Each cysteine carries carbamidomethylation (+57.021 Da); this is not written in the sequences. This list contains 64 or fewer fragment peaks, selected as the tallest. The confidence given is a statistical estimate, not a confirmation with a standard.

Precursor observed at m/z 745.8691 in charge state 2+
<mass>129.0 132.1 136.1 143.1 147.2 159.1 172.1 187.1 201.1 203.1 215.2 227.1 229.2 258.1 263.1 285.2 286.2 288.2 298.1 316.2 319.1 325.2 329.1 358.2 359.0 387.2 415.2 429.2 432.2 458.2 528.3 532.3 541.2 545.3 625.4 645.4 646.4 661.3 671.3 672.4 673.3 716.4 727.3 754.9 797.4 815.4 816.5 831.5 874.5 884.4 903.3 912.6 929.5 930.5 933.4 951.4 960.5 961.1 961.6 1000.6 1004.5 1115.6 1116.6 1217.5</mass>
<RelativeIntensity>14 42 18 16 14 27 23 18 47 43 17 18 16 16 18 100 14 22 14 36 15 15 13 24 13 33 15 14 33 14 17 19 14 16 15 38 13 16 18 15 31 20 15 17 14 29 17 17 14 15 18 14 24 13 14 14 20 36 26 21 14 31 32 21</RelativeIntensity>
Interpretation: NGIFINGWAEDAAL
Assignment confidence: near certain
Molecular formula: C68H99N17O21
Monoisotopic mass: 1489.7201 Da
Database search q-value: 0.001
Source protein: 4Fe-4S ferredoxin iron-sulfur binding domain protein (Nmar_1537, A9A4X9)
Residues: 87-100
Measured neutral mass: 1489.724 Da
Annotation: y1 132.1 | imm(W) 159.1 | b2 172.1 | y2 203.1 | b3 285.2 | b4-NH3 415.2 | b4 432.2 | b5-NH3 528.3 | b5 545.3 | b7 716.4 | b8-H2O 884.4 | b11 1217.5

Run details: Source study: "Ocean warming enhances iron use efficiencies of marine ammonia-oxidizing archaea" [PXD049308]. Origin (species): Nitrosopumilus maritimus SCM1. Conditions of this sample: strain: SCM1; material: whole cells; medium: trace metal clean medium with 1 mM ammonia. The proteins had been digested by trypsin. Spectra were acquired on Orbitrap Fusion. Fragment m/z values are accurate only to about 0.5.